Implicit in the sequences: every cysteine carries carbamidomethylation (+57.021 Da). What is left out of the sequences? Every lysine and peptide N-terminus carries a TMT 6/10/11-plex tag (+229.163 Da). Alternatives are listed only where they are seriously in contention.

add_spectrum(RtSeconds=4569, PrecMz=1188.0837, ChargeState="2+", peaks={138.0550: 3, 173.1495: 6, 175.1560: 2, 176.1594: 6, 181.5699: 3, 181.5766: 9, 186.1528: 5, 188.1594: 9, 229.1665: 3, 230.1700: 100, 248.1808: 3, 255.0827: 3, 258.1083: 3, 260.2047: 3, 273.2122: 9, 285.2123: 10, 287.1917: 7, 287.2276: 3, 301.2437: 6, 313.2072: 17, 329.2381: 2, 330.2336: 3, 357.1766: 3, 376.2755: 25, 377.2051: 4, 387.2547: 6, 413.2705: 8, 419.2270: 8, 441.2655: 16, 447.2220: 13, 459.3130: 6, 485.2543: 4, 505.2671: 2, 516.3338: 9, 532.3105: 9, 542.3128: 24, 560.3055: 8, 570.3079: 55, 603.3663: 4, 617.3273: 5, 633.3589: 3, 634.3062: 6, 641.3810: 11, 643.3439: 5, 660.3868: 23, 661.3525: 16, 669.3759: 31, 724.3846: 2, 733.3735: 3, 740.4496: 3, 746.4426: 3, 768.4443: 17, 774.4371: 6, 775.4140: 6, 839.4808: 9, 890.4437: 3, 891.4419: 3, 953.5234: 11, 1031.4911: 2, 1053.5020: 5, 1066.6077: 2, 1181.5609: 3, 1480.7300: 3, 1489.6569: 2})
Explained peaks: 376.28 -> y1 +K, 724.38 -> y5, 377.21 -> b1 +M(ox), 505.27 -> b2 +Q, 634.31 -> b3 +E, 733.37 -> b4 +V, 459.31 -> y2-CH4SO, 516.33 -> y3-CH4SO, 603.37 -> y4-CH4SO, 660.39 -> y5-CH4SO, 775.41 -> y6-CH4SO, 890.44 -> y7-CH4SO, 1053.50 -> y8-CH4SO, 1181.56 -> y9-CH4SO, 441.27 -> b2-CH4SO, 570.31 -> b3-CH4SO, 669.38 -> b4-CH4SO, 768.44 -> b5-CH4SO, 839.48 -> b6-CH4SO, 953.52 -> b7-CH4SO, 1066.61 -> b8-CH4SO, 230.17 -> intact tag
Sequence: M(ox)QEVVANLQYDDGSGM(ox)K
Match confidence: very likely
Modifications: oxidation on M1 and oxidation on M16
Formula: C94[13C]8H165N23[15N]2O35S2
Calculated monoisotopic mass: 2374.1550 Da
Error: -0.9 ppm
Bond coverage: 6 of 16
Source protein: DNA damage-binding protein 1 (Ddb1, Q3U1J4)
Protein positions: 1105-1121
Organism: Mus musculus
Precursor neutral mass: 2374.153 Da
Order not shown by the fragments: V5-D12, G13-M16

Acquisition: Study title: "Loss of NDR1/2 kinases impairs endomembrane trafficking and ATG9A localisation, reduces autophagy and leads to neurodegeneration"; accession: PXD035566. The sample was obtained from Mus musculus. The study asks how loss of the kinases NDR1 and NDR2 in neurons affects brain proteostasis, endocytosis and autophagy. Hippocampi from five neuron-specific Ndr1/2 double knockout mice and five control littermates at postnatal day 20 were TMT 10-plex labelled and analysed for total proteome and phosphoproteome. Only two runs are deposited: one high-pH fraction of the total proteome acquired with two fragmentation methods. Sample conditions: strain: C57BL/6J background; material: hippocampus; time: postnatal day 20; extract: total proteome (phospho-enrichment flow-through), high-pH reversed-phase fraction; tmt mix: 5 control and 5 Ndr1/2 double knockout hippocampi; fraction: high-pH fraction 4. The peptides come from proteins digested with trypsin. Measured on Orbitrap Eclipse (HCD).